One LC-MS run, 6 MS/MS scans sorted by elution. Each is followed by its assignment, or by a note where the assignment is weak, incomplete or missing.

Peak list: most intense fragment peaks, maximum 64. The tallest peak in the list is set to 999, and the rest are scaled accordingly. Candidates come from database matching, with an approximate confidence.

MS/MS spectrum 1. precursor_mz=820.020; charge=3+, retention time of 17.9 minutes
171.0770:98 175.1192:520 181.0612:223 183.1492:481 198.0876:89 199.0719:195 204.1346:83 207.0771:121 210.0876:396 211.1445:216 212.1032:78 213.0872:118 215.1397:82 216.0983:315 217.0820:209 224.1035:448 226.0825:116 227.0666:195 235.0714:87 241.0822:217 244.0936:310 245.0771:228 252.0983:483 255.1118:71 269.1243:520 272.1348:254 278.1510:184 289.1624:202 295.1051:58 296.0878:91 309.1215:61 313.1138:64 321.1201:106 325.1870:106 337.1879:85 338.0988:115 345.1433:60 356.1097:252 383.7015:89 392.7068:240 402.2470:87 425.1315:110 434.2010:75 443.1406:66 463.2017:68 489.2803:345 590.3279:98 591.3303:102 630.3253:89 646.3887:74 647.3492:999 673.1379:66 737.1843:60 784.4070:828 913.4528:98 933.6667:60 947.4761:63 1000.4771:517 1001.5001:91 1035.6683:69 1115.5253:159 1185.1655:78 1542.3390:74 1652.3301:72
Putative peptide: NGPLNESQEDEEDSEHGTSLNR via the M+1 peak
Posterior probability: 90%
Elemental formula: C96H149N31O45 | Matched intensity: 65% | Bond coverage: 10 of 21 | Species: Homo sapiens
What each peak is: y1 (175.1192); internal PL-CO (183.1492); internal SQ-H2O (198.0876); internal ES-H2O (199.0719); internal PL (211.1445); internal SQ (216.0983); internal ES (217.0820); internal NE-H2O (226.0825); internal ED-H2O (227.0666); internal NE (244.0936); internal ED (245.0771); b3-NH3 (252.0983); b3 (269.1243); y2-NH3 (272.1348); y2 (289.1624); internal PLN (325.1870); internal ESQ (345.1433); y7-H2O++ (383.7015); y7++ (392.7068); y3 (402.2470); y4 (489.2803); y5 (590.3279); y5 isotope (591.3303); y6-NH3 (630.3253); y6 (647.3492); y7 (784.4070); y8 (913.4528); y9 (1000.4771)

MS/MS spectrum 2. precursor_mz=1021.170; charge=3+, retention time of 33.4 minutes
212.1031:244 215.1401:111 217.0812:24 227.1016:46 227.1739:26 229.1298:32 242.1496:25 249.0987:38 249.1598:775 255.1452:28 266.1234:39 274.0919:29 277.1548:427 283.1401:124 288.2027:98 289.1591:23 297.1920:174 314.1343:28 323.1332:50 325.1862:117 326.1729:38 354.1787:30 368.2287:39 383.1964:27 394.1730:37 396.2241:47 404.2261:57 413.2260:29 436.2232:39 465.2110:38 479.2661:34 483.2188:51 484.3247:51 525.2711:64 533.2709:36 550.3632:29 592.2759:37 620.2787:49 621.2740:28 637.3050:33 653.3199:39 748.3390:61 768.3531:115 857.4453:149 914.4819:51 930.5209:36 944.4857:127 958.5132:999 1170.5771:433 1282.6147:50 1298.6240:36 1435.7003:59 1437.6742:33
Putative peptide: YILTPGGLAEQPGQ[+0.9840]AEHQPESPLNETQR
Posterior probability: 35%
Runners-up: YILTPGGLAEQPGQAEHQPESPLNETQR via the M+1 peak (30%); YILTPGGLAEQ[+0.9840]PGQAEHQPESPLNETQR (25%)
Species: Homo sapiens
What each peak is, taking the likeliest candidate: internal PGG (212.1031); internal GLA (242.1496); a2 (249.1598); b2 (277.1548); internal QPG (283.1401); internal PES (314.1343); internal PLN (325.1862); internal PGGLA (396.2241); y3 (404.2261); internal PGGLAE (525.2711); y4 (533.2709); y7 (857.4453); y8 (944.4857); y10 (1170.5771); y11 (1298.6240); y12 (1435.7003)

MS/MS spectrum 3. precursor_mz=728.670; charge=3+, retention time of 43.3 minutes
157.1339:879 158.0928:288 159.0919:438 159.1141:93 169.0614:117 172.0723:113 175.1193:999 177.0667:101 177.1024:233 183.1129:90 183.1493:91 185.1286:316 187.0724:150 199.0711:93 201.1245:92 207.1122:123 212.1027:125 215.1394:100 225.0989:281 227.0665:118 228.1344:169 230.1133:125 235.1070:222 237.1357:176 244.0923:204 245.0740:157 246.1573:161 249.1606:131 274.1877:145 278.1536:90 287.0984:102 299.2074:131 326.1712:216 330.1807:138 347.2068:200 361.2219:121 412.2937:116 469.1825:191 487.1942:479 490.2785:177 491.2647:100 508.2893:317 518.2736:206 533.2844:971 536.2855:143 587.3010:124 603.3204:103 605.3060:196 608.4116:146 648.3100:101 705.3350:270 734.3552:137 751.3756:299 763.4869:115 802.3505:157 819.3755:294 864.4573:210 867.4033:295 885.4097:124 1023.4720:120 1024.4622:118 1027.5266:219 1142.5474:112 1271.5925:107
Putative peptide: EGLVHSFDFQGFNGDWTAR via the M+1 peak
Posterior probability: 90%
Elemental formula: C99H135N27O30 | Matched intensity: 55% | Bond coverage: 11 of 18 | Species: Homo sapiens
What each peak is: y1-NH3 (158.0928); imm(W) (159.0919); b2-H2O (169.0614); internal NG (172.0723); y1 (175.1193); b2 (187.0724); internal SF-CO (207.1122); internal HS (225.0989); internal SF (235.1070); internal VH (237.1357); y2 (246.1573); internal NGD (287.0984); y3-NH3 (330.1807); y3 (347.2068); internal HSFD (487.1942); a5 (508.2893); b5-H2O (518.2736); y4 (533.2844); b5 (536.2855); b6-H2O (605.3060); y5 (648.3100); y6 (705.3350); y7-NH3 (802.3505); y7 (819.3755); b8-H2O (867.4033); b8 (885.4097); y9 (1023.4720); b10-H2O (1142.5474)

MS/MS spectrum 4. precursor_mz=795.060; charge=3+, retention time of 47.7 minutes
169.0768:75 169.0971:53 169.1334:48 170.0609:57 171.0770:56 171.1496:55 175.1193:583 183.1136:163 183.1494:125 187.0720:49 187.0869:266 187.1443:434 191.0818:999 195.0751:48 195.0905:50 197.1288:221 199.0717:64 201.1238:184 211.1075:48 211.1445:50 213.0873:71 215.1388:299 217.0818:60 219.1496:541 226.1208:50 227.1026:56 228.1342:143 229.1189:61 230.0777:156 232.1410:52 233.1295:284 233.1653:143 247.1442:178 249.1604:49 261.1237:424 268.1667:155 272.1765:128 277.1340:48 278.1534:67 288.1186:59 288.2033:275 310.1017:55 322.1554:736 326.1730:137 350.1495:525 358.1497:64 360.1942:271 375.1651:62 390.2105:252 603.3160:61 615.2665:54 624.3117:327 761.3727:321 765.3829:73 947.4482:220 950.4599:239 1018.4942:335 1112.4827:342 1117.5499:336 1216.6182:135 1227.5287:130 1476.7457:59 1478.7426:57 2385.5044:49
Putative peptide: YWITIDNPYVVAWHGYATGR via the M+1 peak
Posterior probability: 70%
Runners-up: YWITIDN[+0.9840]PYVVAWHGYATGR (20%)
Deamidation and a 13C precursor both add about 1 Da.
Species: Homo sapiens
What each peak is, taking the likeliest candidate: y1 (175.1193); y2 (232.1410); a2 (322.1554); b2 (350.1495); internal HGY (358.1497); internal PYV (360.1942); internal NPY (375.1651); y6 (624.3117); y7 (761.3727); y8 (947.4482); y9 (1018.4942); y10 (1117.5499); y11 (1216.6182); y13 (1476.7457)

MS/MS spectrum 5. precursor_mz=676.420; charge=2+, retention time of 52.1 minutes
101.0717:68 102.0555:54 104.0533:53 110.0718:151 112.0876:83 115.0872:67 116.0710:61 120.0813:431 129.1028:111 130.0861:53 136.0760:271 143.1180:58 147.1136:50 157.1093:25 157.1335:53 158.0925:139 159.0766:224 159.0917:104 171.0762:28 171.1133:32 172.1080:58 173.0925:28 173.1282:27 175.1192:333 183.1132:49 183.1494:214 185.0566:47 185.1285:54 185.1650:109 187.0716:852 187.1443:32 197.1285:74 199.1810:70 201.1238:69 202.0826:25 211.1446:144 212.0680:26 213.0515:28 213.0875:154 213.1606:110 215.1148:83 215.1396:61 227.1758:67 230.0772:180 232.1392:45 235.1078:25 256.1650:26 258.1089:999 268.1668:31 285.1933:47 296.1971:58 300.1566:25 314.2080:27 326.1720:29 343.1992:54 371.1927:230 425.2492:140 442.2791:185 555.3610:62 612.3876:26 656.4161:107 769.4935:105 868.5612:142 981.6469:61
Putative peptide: DAALIVITLPIGR
Posterior probability: 99%
Elemental formula: C62H110N16O17 | Matched intensity: 68% | Bond coverage: 10 of 12 | Species: Homo sapiens
What each peak is: imm(R-NH3) (112.0876); internal IG-CO (143.1180); y1-H2O (157.1093); internal AL-CO (157.1335); y1-NH3 (158.0925); a2 (159.0766); internal IG (171.1133); y1 (175.1192); internal LP-CO (183.1494); internal AL (185.1285); internal IV-CO (185.1650); b2 (187.0716); internal IT-CO (187.1443); internal IT-H2O (197.1285); internal LI-CO (199.1810); internal LP (211.1446); internal IV (213.1606); y2-NH3 (215.1148); internal IT (215.1396); internal LI (227.1758); y2 (232.1392); internal AAL (256.1650); b3 (258.1089); internal PIG (268.1668); internal VIT-H2O (296.1971); internal VIT (314.2080); a4 (343.1992); b4 (371.1927); y4-NH3 (425.2492); y4 (442.2791); y5 (555.3610); y6 (656.4161); y7 (769.4935); y8 (868.5612); y9 (981.6469)

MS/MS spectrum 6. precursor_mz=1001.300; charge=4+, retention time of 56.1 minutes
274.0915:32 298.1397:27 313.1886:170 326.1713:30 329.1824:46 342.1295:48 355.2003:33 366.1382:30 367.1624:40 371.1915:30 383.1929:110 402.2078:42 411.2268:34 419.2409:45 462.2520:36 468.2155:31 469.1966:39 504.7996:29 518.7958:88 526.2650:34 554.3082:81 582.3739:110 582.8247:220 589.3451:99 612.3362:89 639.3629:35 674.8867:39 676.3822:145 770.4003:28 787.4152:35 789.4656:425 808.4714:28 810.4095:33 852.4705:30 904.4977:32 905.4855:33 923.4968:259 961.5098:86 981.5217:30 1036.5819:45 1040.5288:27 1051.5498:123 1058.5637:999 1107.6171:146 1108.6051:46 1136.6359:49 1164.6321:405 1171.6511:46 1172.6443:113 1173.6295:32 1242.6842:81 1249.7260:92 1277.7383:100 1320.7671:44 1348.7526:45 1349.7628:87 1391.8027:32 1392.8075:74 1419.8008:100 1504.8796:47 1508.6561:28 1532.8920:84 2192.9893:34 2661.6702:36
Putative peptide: IAQLRPEDLAGLAALQELDVSNLSLQALPGDLSGLFPR via the M+1 peak
Posterior probability: 80%
What each peak is: b3 (313.1886); internal SLQ (329.1824); internal PED (342.1295); internal LQE (371.1915); internal LPGD (383.1929); y3-NH3 (402.2078); y3 (419.2409); b8++ (462.2520); b9++ (518.7958); b10++ (554.3082); b5 (582.3739); b11++ (582.8247); y5 (589.3451); b12++ (639.3629); b13++ (674.8867); y6 (676.3822); y7 (789.4656); b7 (808.4714); y8 (904.4977); b8-H2O (905.4855); b8 (923.4968); y9 (961.5098); b9 (1036.5819); y10 (1058.5637); b10 (1107.6171); b11 (1164.6321); y11 (1171.6511); y11 isotope (1172.6443); y12 (1242.6842); a12 (1249.7260); b12 (1277.7383); a13 (1320.7671); b13 (1348.7526); b13 isotope (1349.7628); a14 (1391.8027); a14 isotope (1392.8075); b14 (1419.8008); a15 (1504.8796); b15 (1532.8920)

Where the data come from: Sample species: Homo sapiens. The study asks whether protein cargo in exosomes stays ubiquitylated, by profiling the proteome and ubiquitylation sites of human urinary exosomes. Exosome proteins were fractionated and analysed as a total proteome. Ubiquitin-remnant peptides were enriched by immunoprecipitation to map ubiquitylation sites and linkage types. Digestion: trypsin. The fragments were produced by HCD.